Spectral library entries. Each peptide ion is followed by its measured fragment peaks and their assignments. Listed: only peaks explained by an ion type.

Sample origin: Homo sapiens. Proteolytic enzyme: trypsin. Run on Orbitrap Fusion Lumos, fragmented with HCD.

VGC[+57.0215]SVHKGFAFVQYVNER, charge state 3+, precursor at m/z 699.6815
120.081 ; intensité 50.0 "imm. F"
129.102 ; intensité 100.0 "a2"
136.075 ; intensité 75.3 "imm. Y"
157.096 ; intensité 11.3 "b2"
175.120 ; intensité 54.4 "y1"
418.203 ; intensité 17.3 "y3"
517.274 ; intensité 36.7 "y4"
522.260 ; intensité 20.0 "b10++"
595.793 ; intensité 31.1 "b11++"
640.292 ; intensité 13.1 "b6"
645.325 ; intensité 17.4 "b12++"
680.333 ; intensité 75.4 "y5"
729.374 ; intensité 14.6 "y12++"
791.371 ; intensité 22.7 "y6-NH3"
808.393 ; intensité 91.2 "y6"
890.957 ; intensité 16.8 "y15++"
907.460 ; intensité 47.2 "y7"
1043.512 ; intensité 23.7 "b10"
1054.545 ; intensité 23.8 "y8"
1190.573 ; intensité 21.3 "b11"
Assignment confidence: very strong

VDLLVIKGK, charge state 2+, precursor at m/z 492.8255
129.102 ; intensité 100.0 "y1-H2O"
130.086 ; intensité 20.6 "y1-NH3"
147.113 ; intensité 32.1 "y1"
186.122 ; intensité 9.7 "y2-H2O"
187.107 ; intensité 17.5 "a2"
204.133 ; intensité 19.0 "y2"
215.102 ; intensité 32.5 "b2"
328.186 ; intensité 27.1 "b3"
332.227 ; intensité 17.3 "y3"
441.271 ; intensité 10.8 "b4"
445.311 ; intensité 24.3 "y4"
544.382 ; intensité 43.2 "y5"
657.466 ; intensité 31.3 "y6"
885.576 ; intensité 27.5 "y8"
Assignment confidence: very strong